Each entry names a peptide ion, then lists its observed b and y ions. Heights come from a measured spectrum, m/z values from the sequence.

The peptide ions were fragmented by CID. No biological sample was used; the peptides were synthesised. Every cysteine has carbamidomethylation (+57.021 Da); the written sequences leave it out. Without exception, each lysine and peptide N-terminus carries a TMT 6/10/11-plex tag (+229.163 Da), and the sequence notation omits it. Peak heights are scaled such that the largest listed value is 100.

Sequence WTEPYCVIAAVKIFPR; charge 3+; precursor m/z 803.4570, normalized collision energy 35
1763.024 <2> = y13
1519.782 <2> = b11
1502.908 <3> = y11
1420.713 <3> = b10
1349.676 <4> = b9
1342.877 <7> = y10
1278.639 <5> = b8
1243.809 <23> = y9
1165.555 <23> = b7
1130.725 <46> = y8
1117.626 <15> = b15^2
1069.100 <20> = b14^2
1066.487 <18> = b6
1059.688 <36> = y7
997.061 <34> = y15^2
995.565 <29> = b13^2
988.651 <24> = y6
946.537 <13> = y14^2
939.023 <26> = b12^2
906.456 <21> = b5
889.582 <20> = y5
882.016 <100> = y13^2
833.489 <2> = y12^2
751.958 <11> = y11^2
743.393 <8> = b4
671.942 <7> = y10^2
646.340 <61> = b3
622.408 <16> = y9^2
565.866 <12> = y8^2
532.324 <10> = y4
530.347 <7> = y7^2
517.297 <11> = b2
494.829 <4> = y6^2
445.295 <3> = y5^2
419.240 <9> = y3
416.250 <15> = b1
272.172 <6> = y2

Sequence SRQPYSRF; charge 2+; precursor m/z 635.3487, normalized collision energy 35
948.510 <5> = b6
861.478 <2> = b5
797.394 <10> = y6
669.336 <12> = y5
601.362 <7> = b3
572.283 <2> = y4
552.809 <100> = b7^2
474.759 <5> = b6^2
473.303 <9> = b2
431.243 <9> = b5^2
409.219 <1> = y3
322.187 <1> = y2
317.202 <1> = b1

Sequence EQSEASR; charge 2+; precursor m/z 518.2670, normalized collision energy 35
861.415 <36> = b6
774.383 <50> = b5
703.346 <100> = b4
677.321 <30> = y6
574.303 <15> = b3
549.263 <8> = y5
487.271 <21> = b2
462.231 <8> = y4
359.213 <23> = b1
333.188 <70> = y3
262.151 <3> = y2
175.119 <19> = y1

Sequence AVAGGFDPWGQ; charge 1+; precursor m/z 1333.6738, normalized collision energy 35
1187.605 <8> = b10
1130.583 <10> = b9
1033.474 <1> = y10
944.504 <2> = b8
934.405 <2> = y9
863.368 <1> = y8
847.451 <100> = b7
732.424 <7> = b6
585.356 <4> = b5
528.334 <3> = b4
487.230 <2> = y4
471.313 <4> = b3
400.276 <3> = b2

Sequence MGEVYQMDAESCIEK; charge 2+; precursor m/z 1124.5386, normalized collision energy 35
1887.867 <6> = y14
1872.802 <15> = b14
1830.845 <2> = y13
1743.759 <6> = b13
1701.802 <10> = y12
1630.675 <6> = b12
1602.734 <32> = y11
1470.644 <5> = b11
1439.671 <16> = y10
1383.612 <32> = b10
1311.612 <29> = y9
1254.570 <17> = b9
1183.532 <86> = b8
1180.572 <26> = y8
1068.506 <26> = b7
1065.545 <100> = y7
994.508 <20> = y6
937.465 <38> = b6
865.465 <46> = y5
851.405 <1> = y12^2
809.406 <20> = b5
778.433 <9> = y4
720.339 <1> = y10^2
646.343 <33> = b4
618.402 <17> = y3
547.275 <40> = b3
505.318 <14> = y2
418.232 <5> = b2
376.276 <21> = y1
361.211 <6> = b1

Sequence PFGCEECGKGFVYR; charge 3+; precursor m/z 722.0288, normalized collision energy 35
1690.788 <2> = y12
1473.736 <2> = y10
1344.693 <4> = y9
1215.651 <9> = y8
1109.459 <4> = b7
1055.620 <7> = y7
995.484 <75> = b13^2
949.429 <42> = b6
919.432 <37> = y13^2
913.952 <100> = b12^2
864.418 <82> = b11^2
845.898 <63> = y12^2
820.386 <42> = b5
817.387 <18> = y11^2
790.884 <46> = b10^2
762.373 <26> = b9^2
737.372 <4> = y10^2
691.344 <47> = b4
672.850 <81> = y9^2
641.341 <26> = y5
608.329 <98> = y8^2
584.319 <9> = y4
531.313 <12> = b3
528.314 <19> = y7^2
499.803 <5> = y6^2
474.291 <21> = b2
437.251 <5> = y3
338.182 <5> = y2
327.223 <2> = b1
321.174 <7> = y5^2

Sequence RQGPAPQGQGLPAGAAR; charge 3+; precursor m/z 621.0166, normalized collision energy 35
1347.713 <2> = y15
1319.738 <3> = b11
1206.654 <2> = b10
1122.601 <9> = y12
1025.549 <4> = y11
1021.574 <3> = b8
964.553 <3> = b7
897.490 <35> = y10
843.966 <40> = b16^2
840.469 <8> = y9
836.494 <2> = b6
808.447 <41> = b15^2
772.928 <29> = b14^2
744.418 <15> = b13^2
739.441 <24> = b5
738.389 <1> = y16^2
712.410 <43> = y8
708.899 <4> = b12^2
668.404 <3> = b4
660.373 <77> = b11^2
655.389 <11> = y7
603.831 <44> = b10^2
575.320 <40> = b9^2
571.351 <3> = b3
561.804 <33> = y12^2
542.305 <100> = y6
514.330 <2> = b2
511.291 <15> = b8^2
482.780 <29> = b7^2
445.252 <7> = y5
418.751 <6> = b6^2
386.271 <5> = b1
374.215 <7> = y4
370.224 <14> = b5^2
356.709 <11> = y8^2
334.706 <5> = b4^2
328.198 <2> = y7^2
286.179 <1> = b3^2
271.656 <8> = y6^2
257.669 <2> = b2^2
246.156 <1> = y2
175.119 <1> = y1

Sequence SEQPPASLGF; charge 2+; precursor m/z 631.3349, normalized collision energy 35
1096.584 <7> = b9
1039.562 <19> = b8
926.478 <40> = b7
839.446 <60> = b6
816.425 <9> = y8
768.409 <7> = b5
688.366 <88> = y7
671.356 <7> = b4
591.314 <12> = y6
574.303 <100> = b3
494.261 <2> = y5
446.245 <9> = b2
423.224 <21> = y4
336.192 <16> = y3
223.108 <9> = y2

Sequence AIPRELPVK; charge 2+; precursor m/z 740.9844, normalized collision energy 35
1180.761 <20> = y8
1105.693 <46> = b8
1067.677 <83> = y7
1006.625 <6> = b7
970.625 <5> = y6
909.572 <43> = b6
814.524 <27> = y5
796.488 <66> = b5
685.481 <80> = y4
667.445 <25> = b4
590.884 <24> = y8^2
572.397 <100> = y3
553.350 <10> = b8^2
534.342 <49> = y7^2
511.344 <4> = b3
503.816 <6> = b7^2
475.344 <17> = y2
455.290 <5> = b6^2
414.291 <96> = b2
398.748 <5> = b5^2
376.276 <81> = y1
343.244 <2> = y4^2
334.226 <1> = b4^2
301.207 <69> = b1